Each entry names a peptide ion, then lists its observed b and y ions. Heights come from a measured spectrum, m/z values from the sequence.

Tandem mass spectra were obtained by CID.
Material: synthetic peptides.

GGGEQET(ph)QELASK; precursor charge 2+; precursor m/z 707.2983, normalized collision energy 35
234.145 ... 42.0 y(2)
301.114 ... 15.0 b(4)
305.182 ... 89.0 y(3)
338.187 ... 1.0 y(6)²⁺
418.266 ... 59.0 y(4)
428.694 ... 2.0 y(7)²⁺
429.173 ... 13.0 b(5)
547.309 ... 44.0 y(5)
557.245 ... 11.0 y(9)²⁺
558.215 ... 26.0 b(6)
621.766 ... 6.0 y(10)²⁺
650.277 ... 82.0 y(11)²⁺
675.367 ... 100.0 y(6)
678.788 ... 4.0 y(12)²⁺
739.229 ... 2.0 b(7)
856.381 ... 36.0 y(7)
867.288 ... 6.0 b(8)
985.424 ... 22.0 y(8)
996.331 ... 16.0 b(9)
1109.415 ... 26.0 b(10)
1113.482 ... 2.0 y(9)
1180.452 ... 44.0 b(11)
1267.484 ... 14.0 b(12)

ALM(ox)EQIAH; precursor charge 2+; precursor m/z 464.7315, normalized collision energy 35
156.077 ... 7.0 y(1)
185.128 ... 14.0 b(2)
227.114 ... 8.0 y(2)
332.164 ... 16.0 b(3)
340.198 ... 18.0 y(3)
372.671 ... 100.0 y(6)²⁺
429.213 ... 17.0 y(7)²⁺
589.265 ... 8.0 b(5)
597.299 ... 44.0 y(5)
702.349 ... 7.0 b(6)
744.334 ... 54.0 y(6)
773.386 ... 6.0 b(7)

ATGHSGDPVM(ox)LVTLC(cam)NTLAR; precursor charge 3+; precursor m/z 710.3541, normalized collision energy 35
246.156 ... 18.2 y(2)
359.240 ... 13.6 y(3)
424.226 ... 9.1 y(7)²⁺
460.288 ... 18.2 y(4)
474.750 ... 18.2 y(8)²⁺
485.208 ... 18.2 b(10)²⁺
524.284 ... 13.6 y(9)²⁺
541.750 ... 77.3 b(11)²⁺
574.331 ... 36.4 y(5)
580.826 ... 13.6 y(10)²⁺
591.285 ... 100.0 b(12)²⁺
626.253 ... 18.2 b(7)
641.808 ... 36.4 b(13)²⁺
654.344 ... 18.2 y(11)²⁺
698.350 ... 77.3 b(14)²⁺
703.878 ... 27.3 y(12)²⁺
734.361 ... 81.8 y(6)
752.405 ... 13.6 y(13)²⁺
778.366 ... 31.8 b(15)²⁺
809.918 ... 9.1 y(14)²⁺
822.374 ... 22.7 b(9)
835.387 ... 22.7 b(16)²⁺
838.429 ... 4.5 y(15)²⁺
847.445 ... 36.4 y(7)
881.945 ... 4.5 y(16)²⁺
885.911 ... 27.3 b(17)²⁺
942.453 ... 86.4 b(18)²⁺
948.493 ... 95.5 y(8)
950.474 ... 13.6 y(17)²⁺
969.409 ... 31.8 b(10)
977.972 ... 63.6 b(19)²⁺
978.985 ... 18.2 y(18)²⁺
1029.509 ... 4.5 y(19)²⁺
1047.562 ... 13.6 y(9)
1082.494 ... 9.1 b(11)
1160.646 ... 9.1 y(10)
1181.562 ... 13.6 b(12)
1282.610 ... 4.5 b(13)

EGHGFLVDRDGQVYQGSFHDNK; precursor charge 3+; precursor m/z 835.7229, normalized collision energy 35
257.124 ... 3.2 y(4)²⁺
261.156 ... 9.7 y(2)
324.130 ... 6.5 b(3)
330.659 ... 3.2 y(5)²⁺
370.690 ... 1.6 b(7)²⁺
374.175 ... 3.2 y(6)²⁺
376.183 ... 6.5 y(3)
381.152 ... 4.8 b(4)
402.685 ... 3.2 y(7)²⁺
428.203 ... 3.2 b(8)²⁺
466.715 ... 4.8 y(8)²⁺
506.254 ... 3.2 b(9)²⁺
513.242 ... 8.1 y(4)
528.220 ... 9.7 b(5)
548.246 ... 12.9 y(9)²⁺
563.767 ... 6.5 b(10)²⁺
592.278 ... 6.5 b(11)²⁺
597.781 ... 9.7 y(10)²⁺
641.304 ... 9.7 b(6)
656.307 ... 17.7 b(12)²⁺
660.310 ... 11.3 y(5)
661.810 ... 11.3 y(11)²⁺
690.321 ... 21.0 y(12)²⁺
705.842 ... 21.0 b(13)²⁺
740.373 ... 14.5 b(7)
747.342 ... 12.9 y(6)
747.834 ... 11.3 y(13)²⁺
787.373 ... 51.6 b(14)²⁺
804.363 ... 72.6 y(7)
825.885 ... 100.0 y(14)²⁺
851.403 ... 16.1 b(15)²⁺
855.400 ... 8.1 b(8)
879.913 ... 4.8 b(16)²⁺
883.398 ... 30.7 y(15)²⁺
923.429 ... 11.3 b(17)²⁺
932.422 ... 32.3 y(8)
989.474 ... 56.4 y(17)²⁺
996.964 ... 8.1 b(18)²⁺
1011.501 ... 4.8 b(9)
1063.009 ... 24.2 y(18)²⁺
1065.493 ... 9.7 b(19)²⁺
1091.519 ... 82.2 y(19)²⁺
1095.485 ... 38.7 y(9)
1123.006 ... 64.5 b(20)²⁺
1126.528 ... 12.9 b(10)
1160.049 ... 4.8 y(20)²⁺
1180.028 ... 9.7 b(21)²⁺
1183.549 ... 3.2 b(11)
1188.559 ... 6.5 y(21)²⁺
1194.554 ... 8.1 y(10)
1311.608 ... 3.2 b(12)
1322.612 ... 1.6 y(11)
1379.634 ... 6.5 y(12)
1410.676 ... 6.5 b(13)
1494.661 ... 1.6 y(13)
1573.739 ... 1.6 b(14)

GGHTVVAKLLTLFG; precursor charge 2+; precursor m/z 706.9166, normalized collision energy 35
223.108 ... 8.0 y(2)
252.109 ... 3.0 b(3)
336.192 ... 4.0 y(3)
353.157 ... 5.0 b(4)
431.773 ... 2.0 y(8)²⁺
432.259 ... 2.0 b(9)²⁺
437.239 ... 18.0 y(4)
452.225 ... 22.0 b(5)
481.308 ... 1.0 y(9)²⁺
488.801 ... 5.0 b(10)²⁺
530.842 ... 8.0 y(10)²⁺
539.324 ... 11.0 b(11)²⁺
550.324 ... 7.0 y(5)
551.294 ... 21.0 b(6)
581.366 ... 14.0 y(11)²⁺
595.866 ... 55.0 b(12)²⁺
622.331 ... 22.0 b(7)
649.895 ... 16.0 y(12)²⁺
663.408 ... 23.0 y(6)
669.401 ... 100.0 b(13)²⁺
678.406 ... 30.0 y(13)²⁺
750.426 ... 6.0 b(8)
791.503 ... 12.0 y(7)
862.540 ... 21.0 y(8)
863.510 ... 17.0 b(9)
961.608 ... 40.0 y(9)
976.594 ... 54.0 b(10)
1060.677 ... 12.0 y(10)
1077.641 ... 14.0 b(11)
1161.724 ... 7.0 y(11)
1190.726 ... 13.0 b(12)

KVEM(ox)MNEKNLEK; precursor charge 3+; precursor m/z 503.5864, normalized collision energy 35
147.113 ... 7.0 y(1)
195.123 ... 3.0 y(3)²⁺
228.171 ... 13.0 b(2)
276.155 ... 23.0 y(2)
316.192 ... 3.0 y(5)²⁺
318.148 ... 5.0 b(5)²⁺
357.213 ... 24.0 b(3)
375.170 ... 4.0 b(6)²⁺
380.714 ... 2.0 y(6)²⁺
389.239 ... 25.0 y(3)
437.735 ... 13.0 y(7)²⁺
503.282 ... 2.0 y(4)
504.249 ... 2.0 b(4)
560.760 ... 14.0 b(9)²⁺
576.773 ... 24.0 y(9)²⁺
617.302 ... 28.0 b(10)²⁺
631.377 ... 6.0 y(5)
635.289 ... 19.0 b(5)
641.294 ... 28.0 y(10)²⁺
681.823 ... 59.0 b(11)²⁺
690.828 ... 100.0 y(11)²⁺
760.420 ... 2.0 y(6)
874.463 ... 15.0 y(7)
878.375 ... 3.0 b(7)
1005.503 ... 1.0 y(8)
1006.470 ... 6.0 b(8)